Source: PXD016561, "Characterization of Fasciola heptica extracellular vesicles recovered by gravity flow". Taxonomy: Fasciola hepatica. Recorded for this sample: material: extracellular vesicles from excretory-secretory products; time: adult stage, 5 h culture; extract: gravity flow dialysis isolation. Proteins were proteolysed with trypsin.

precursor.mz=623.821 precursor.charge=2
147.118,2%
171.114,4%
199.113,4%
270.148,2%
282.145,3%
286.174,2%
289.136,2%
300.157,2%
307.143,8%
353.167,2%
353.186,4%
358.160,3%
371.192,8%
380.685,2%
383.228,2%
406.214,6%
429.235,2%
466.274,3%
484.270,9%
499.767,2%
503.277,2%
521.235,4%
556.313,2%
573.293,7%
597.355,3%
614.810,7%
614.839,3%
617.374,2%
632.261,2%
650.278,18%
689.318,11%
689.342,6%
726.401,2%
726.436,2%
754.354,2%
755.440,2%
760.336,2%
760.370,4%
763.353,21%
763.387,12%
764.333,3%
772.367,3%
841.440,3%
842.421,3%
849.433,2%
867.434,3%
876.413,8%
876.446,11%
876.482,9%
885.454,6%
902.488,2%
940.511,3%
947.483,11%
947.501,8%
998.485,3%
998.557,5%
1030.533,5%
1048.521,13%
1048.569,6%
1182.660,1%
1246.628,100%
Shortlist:
- TPTAILEDVC[Carbamidomethyl]K, probability 99%
Molecular formula: C53H91N13O19S
Backbone bonds with an ion: 9 of 10
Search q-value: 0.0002
Source protein: Myoferlin (D915_000973, A0A4E0RXP6)
Observed mass: 1245.627 Da
Peak labels:
147.118,2% (unknown)
171.114,4% (a2)
199.113,4% (unknown)
270.148,2% (unknown)
282.145,3% (b3-H2O)
286.174,2% (internal TAI)
289.136,2% (unknown)
300.157,2% (b3)
307.143,8% (y2)
353.167,2% (unknown)
353.186,4% (b4-H2O)
358.160,3% (internal LED)
371.192,8% (b4)
380.685,2% (unknown)
383.228,2% (internal PTAI)
406.214,6% (y3)
429.235,2% (unknown)
466.274,3% (b5-H2O)
484.270,9% (b5)
499.767,2% (unknown)
503.277,2% (unknown)
521.235,4% (y4)
556.313,2% (unknown)
573.293,7% (y10++)
597.355,3% (b6)
614.810,7% (precursor-H2O++)
614.839,3% (unknown)
617.374,2% (unknown)
632.261,2% (y5-H2O)
650.278,18% (y5)
689.318,11% (unknown)
689.342,6% (unknown)
726.401,2% (b7)
726.436,2% (unknown)
754.354,2% (unknown)
755.440,2% (unknown)
760.336,2% (unknown)
760.370,4% (unknown)
763.353,21% (y6)
763.387,12% (unknown)
764.333,3% (unknown)
772.367,3% (unknown)
841.440,3% (b8)
842.421,3% (unknown)
849.433,2% (unknown)
867.434,3% (unknown)
876.413,8% (unknown)
876.446,11% (y7)
876.482,9% (unknown)
885.454,6% (unknown)
902.488,2% (unknown)
940.511,3% (b9)
947.483,11% (y8)
947.501,8% (unknown)
998.485,3% (unknown)
998.557,5% (unknown)
1030.533,5% (y9-H2O)
1048.521,13% (y9)
1048.569,6% (unknown)
1182.660,1% (unknown)
1246.628,100% (precursor)